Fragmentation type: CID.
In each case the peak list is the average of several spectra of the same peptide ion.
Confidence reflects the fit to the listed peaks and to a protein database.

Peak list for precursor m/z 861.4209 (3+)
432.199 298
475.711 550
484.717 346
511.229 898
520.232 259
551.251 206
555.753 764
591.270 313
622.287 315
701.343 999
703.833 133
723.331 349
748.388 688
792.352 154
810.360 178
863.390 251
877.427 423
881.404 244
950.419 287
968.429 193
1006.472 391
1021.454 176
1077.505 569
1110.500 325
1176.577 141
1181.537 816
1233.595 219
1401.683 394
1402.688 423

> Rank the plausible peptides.
  HAAAEAATSASAAAPAGVAEEPEYLAR (0.99)

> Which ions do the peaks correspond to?
- y6, 748.388
- y7 +E, 877.427
- y8 +E, 1006.472
- y9 +A, 1077.505
- y10 +V, 1176.577
- y11 +G, 1233.595
- y13 +PA, 1401.683
- y13++, 701.343
- b6, 551.251
- b7 +A, 622.287
- b8 +T, 723.331
- b9 +S, 810.360
- b10 +A, 881.404
- b11 +S, 968.429
- b11++, 484.717
- b12++ +A, 520.232
- b13 +A, 1110.500
- b13++, 555.753
- b14 +A, 1181.537
- b14++, 591.270
- b17++ +PAG, 703.833
- b9-H2O, 792.352
- b10-H2O, 863.390
- b10-H2O++, 432.199
- b11-H2O, 950.419
- b11-H2O++, 475.711
- b12-H2O, 1021.454
- b12-H2O++, 511.229
- y13 M+1, 1402.688

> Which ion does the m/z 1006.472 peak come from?
m/z 1006.472, ion y8, the last 8 residues (EEPEYLAR), charge 1+.

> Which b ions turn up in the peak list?
b6, b7, b8, b9, b10, b11, b12, b13, b14 and b17.

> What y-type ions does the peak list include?
y6, y7, y8, y9, y10, y11 and y13.